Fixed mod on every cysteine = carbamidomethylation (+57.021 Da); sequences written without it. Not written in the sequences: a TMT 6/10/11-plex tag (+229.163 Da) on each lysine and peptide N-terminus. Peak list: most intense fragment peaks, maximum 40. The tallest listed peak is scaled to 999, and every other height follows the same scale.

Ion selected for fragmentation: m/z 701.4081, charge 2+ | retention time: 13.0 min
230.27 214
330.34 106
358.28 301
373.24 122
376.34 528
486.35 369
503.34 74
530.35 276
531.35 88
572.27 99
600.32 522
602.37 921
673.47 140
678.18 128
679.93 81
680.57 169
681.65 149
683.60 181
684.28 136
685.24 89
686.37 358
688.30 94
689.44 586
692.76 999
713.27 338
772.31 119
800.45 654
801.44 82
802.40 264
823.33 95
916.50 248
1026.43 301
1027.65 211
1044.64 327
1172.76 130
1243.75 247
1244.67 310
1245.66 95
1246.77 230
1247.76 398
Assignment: QQNLSPEK
ID confidence: 99%
Modified residues: only the fixed ones
Mass error: -0.9 ppm
Cleavages seen: 6 of 7
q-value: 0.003
Measured neutral mass: 1400.802 Da
Order not shown by the fragments: P6-E7
Marked peaks:
376.34: y1
602.37: y3
689.44: y4
802.40: y5
916.50: y6
1044.64: y7
358.28: b1
486.35: b2
600.32: b3
713.27: b4
800.45: b5
1026.43: b7
330.34: a1
572.27: a3
692.76: parent-H2O²⁺
801.44: b5 isotope

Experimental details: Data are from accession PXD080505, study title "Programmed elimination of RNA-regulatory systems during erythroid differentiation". Species in the dataset: Homo sapiens and Mus musculus. Sample conditions: material: sorted blood reticulocytes; method: TMT multiplexed, SPS-MS3 with FAIMS; fraction: BPRP fraction 01. Digest: trypsin. Fragmentation by CID. Fragment tolerance: 0.5 m/z.